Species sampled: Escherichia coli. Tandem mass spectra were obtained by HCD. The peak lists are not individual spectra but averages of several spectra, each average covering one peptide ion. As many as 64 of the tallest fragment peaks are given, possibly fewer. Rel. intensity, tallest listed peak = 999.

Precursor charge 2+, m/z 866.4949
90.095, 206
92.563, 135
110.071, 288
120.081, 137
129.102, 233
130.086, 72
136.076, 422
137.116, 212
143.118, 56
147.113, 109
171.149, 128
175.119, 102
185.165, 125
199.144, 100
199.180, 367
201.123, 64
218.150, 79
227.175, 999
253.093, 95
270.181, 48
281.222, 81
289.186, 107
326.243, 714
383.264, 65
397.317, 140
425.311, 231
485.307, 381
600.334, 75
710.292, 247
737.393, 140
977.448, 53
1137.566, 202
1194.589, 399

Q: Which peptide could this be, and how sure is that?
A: LLVVIGPCSIHDPVAAK [firm]

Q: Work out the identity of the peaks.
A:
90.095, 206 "unassigned"
92.563, 135 "unassigned"
110.071, 288 "imm. H"
120.081, 137 "unassigned"
129.102, 233 "y_1-H2O"
130.086, 72 "y_1-NH3"
136.076, 422 "unassigned"
137.116, 212 "unassigned"
143.118, 56 "unassigned"
147.113, 109 "y_1"
171.149, 128 "VV-CO internal"
175.119, 102 "unassigned"
185.165, 125 "unassigned"
199.144, 100 "VV internal"
199.180, 367 "a_2"
201.123, 64 "y_2-NH3"
218.150, 79 "y_2"
227.175, 999 "b_2"
253.093, 95 "HD internal"
270.181, 48 "VIG internal"
281.222, 81 "unassigned"
289.186, 107 "y_3"
326.243, 714 "b_3"
383.264, 65 "unassigned"
397.317, 140 "a_4"
425.311, 231 "b_4"
485.307, 381 "y_5"
600.334, 75 "y_6"
710.292, 247 "unassigned"
737.393, 140 "y_7"
977.448, 53 "unassigned"
1137.566, 202 "y_11"
1194.589, 399 "y_12"